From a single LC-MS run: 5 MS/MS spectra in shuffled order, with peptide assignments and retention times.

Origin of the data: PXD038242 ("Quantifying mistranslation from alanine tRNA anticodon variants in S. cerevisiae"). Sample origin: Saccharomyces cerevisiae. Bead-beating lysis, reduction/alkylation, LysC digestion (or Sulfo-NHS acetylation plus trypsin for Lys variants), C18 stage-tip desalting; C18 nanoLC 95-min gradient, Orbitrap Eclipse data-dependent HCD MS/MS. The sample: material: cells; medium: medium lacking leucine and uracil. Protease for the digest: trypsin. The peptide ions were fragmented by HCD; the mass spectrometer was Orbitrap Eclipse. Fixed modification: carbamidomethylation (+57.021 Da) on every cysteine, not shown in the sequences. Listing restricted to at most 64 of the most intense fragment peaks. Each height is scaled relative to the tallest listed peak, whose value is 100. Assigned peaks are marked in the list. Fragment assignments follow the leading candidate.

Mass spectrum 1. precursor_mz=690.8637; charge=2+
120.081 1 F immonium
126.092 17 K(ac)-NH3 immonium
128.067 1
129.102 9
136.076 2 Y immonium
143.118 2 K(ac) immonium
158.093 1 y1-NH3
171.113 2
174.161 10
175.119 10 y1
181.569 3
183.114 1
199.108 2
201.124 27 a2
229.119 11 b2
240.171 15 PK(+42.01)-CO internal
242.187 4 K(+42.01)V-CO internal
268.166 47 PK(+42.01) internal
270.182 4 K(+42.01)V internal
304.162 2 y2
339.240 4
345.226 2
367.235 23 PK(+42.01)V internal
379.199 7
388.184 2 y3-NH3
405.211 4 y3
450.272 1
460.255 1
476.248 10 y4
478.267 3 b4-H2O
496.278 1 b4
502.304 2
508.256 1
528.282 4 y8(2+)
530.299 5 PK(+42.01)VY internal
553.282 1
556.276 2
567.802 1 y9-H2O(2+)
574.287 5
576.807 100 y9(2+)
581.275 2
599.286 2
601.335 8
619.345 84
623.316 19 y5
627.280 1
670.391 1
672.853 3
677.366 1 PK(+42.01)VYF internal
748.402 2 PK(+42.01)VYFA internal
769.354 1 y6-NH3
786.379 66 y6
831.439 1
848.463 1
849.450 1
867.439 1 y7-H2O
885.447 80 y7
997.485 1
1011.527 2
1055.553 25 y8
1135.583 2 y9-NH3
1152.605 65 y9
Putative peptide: VEPK(+42.01)VYFATER
P(correct): 0.99
Competing matches: n/a
Eluted at 51.1 min

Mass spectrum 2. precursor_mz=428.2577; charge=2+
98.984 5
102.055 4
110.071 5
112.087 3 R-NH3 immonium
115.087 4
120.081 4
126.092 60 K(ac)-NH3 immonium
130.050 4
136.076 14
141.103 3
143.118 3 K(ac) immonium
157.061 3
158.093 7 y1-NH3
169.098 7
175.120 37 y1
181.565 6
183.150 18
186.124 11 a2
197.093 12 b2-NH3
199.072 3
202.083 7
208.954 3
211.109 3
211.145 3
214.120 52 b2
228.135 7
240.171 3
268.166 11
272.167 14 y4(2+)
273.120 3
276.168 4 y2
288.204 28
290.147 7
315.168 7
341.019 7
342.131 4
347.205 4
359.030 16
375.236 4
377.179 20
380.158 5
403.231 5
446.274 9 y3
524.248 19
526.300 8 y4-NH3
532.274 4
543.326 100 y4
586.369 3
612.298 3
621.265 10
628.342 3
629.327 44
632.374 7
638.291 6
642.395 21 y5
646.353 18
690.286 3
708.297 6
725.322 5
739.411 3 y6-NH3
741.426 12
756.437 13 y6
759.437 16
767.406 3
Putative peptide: VNVPK(+42.01)TR
P(correct): 0.99
Competing matches: n/a
Eluted at 19.1 min

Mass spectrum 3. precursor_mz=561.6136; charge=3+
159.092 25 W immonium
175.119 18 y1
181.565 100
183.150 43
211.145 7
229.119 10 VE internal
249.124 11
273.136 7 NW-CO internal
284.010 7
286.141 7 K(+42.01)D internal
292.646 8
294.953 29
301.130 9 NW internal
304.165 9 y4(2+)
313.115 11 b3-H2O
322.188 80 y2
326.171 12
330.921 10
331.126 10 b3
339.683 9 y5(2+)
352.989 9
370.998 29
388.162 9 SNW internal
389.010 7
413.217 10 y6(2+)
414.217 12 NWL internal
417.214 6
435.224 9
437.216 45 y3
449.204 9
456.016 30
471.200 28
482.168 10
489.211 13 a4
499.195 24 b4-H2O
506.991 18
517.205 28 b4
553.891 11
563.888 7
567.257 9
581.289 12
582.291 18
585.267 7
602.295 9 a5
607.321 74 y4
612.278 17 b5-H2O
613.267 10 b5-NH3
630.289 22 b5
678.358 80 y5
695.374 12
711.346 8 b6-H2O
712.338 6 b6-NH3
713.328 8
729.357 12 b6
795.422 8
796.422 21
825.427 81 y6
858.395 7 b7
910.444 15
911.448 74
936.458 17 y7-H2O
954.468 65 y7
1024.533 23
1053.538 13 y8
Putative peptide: ESNWLVEFAK(+42.01)DFR
P(correct): 0.99
Competing matches: n/a
Eluted at 97.0 min

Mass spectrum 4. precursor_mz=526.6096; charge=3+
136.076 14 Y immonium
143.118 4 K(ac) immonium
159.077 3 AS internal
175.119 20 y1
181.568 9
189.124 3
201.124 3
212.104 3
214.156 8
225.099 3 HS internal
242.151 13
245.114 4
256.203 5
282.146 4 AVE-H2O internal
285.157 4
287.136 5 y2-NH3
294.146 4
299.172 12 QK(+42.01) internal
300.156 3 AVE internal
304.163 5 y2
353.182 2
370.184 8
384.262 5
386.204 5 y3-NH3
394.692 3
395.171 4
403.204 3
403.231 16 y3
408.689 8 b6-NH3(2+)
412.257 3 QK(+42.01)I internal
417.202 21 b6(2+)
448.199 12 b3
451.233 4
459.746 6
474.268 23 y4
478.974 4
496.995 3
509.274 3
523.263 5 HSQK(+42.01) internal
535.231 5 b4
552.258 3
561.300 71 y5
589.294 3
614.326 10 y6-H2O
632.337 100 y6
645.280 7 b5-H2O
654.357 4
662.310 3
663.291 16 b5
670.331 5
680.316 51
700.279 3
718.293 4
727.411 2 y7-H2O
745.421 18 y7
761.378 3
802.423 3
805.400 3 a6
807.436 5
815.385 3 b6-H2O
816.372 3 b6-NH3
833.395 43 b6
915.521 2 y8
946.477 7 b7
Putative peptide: YFHSQK(+42.01)IASAVER
P(correct): 0.99
Competing matches: n/a
Eluted at 37.3 min

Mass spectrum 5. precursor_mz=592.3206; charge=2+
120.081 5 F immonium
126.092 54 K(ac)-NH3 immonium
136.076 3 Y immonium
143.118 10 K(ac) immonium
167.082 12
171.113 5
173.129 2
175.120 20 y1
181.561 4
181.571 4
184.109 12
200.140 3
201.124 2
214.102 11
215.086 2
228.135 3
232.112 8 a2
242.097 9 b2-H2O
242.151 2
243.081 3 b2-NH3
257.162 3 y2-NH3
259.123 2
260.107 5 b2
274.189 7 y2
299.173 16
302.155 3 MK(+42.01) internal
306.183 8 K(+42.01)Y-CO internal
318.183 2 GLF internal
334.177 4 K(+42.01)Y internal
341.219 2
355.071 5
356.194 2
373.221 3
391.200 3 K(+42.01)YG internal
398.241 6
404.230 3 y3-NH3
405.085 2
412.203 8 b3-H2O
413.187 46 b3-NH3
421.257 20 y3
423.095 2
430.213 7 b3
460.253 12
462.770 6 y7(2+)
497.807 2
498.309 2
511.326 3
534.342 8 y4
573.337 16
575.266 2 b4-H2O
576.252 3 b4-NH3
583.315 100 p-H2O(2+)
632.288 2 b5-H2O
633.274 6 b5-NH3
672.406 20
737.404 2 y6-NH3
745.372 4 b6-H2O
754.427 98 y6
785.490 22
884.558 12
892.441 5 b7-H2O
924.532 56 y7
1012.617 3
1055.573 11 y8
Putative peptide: QMK(+42.01)YGLFVR
P(correct): 0.99
Competing matches: n/a
Probable second peptide in the scan: GIQVLVISPTR [z=2] - 171.113: b2; 299.173: b3; 373.221: y3; 398.241: b4; 460.253: y4; 511.326: b5; 573.337: y5; 672.406: y6; 785.490: y7; 884.558: y8; 1012.617: y9
Eluted at 59.5 min